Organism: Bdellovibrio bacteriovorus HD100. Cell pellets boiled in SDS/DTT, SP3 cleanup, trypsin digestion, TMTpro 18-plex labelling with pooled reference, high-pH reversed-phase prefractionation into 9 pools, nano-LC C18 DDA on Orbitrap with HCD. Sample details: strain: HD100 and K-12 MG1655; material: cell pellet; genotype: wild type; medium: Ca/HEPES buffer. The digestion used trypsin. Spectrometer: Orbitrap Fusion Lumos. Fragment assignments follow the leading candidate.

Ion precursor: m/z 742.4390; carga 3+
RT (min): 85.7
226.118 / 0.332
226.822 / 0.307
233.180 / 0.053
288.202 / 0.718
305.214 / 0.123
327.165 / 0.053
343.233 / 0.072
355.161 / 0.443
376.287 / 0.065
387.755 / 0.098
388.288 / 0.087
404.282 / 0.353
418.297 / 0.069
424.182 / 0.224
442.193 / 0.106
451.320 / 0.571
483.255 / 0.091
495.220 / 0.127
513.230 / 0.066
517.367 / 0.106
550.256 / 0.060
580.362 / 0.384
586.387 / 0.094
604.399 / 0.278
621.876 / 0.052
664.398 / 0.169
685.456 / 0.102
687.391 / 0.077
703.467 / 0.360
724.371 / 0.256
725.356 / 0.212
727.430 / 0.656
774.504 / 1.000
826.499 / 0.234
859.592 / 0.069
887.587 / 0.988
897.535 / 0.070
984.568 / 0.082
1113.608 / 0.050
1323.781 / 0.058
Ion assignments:
mz,ion
451.32,y1 +K[+304.2071]
580.36,y2 +E
727.43,y3 +F
826.50,y4 +V
897.54,y5 +A
984.57,y6 +S
1113.61,y7 +E
404.28,b1 +[+304.2071]-V
517.37,b2 +L
604.40,b3 +S
703.47,b4 +V
774.50,b5 +A
887.59,b6 +L
586.39,b3-H2O
685.46,b4-H2O
376.29,a1
859.59,a6
226.12,int. PQ
355.16,int. PQE
442.19,int. PQES
513.23,int. PQESA
305.21,cleaved tag
Top candidate: [+304.2071]-VLSVALPQESAVFEK[+304.2071] (prob. 99%)
Elemental formula: C90[13C]14H171N19[15N]4O29
Explained intensity: 70%
Backbone bonds with an ion: 13 of 14
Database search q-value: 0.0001
Protein match: ABC-type metal ion transport system, periplasmic component (Bd3371, Q6MI09)
Taxon: Bdellovibrio bacteriovorus
Neutral mass: 2224.295 Da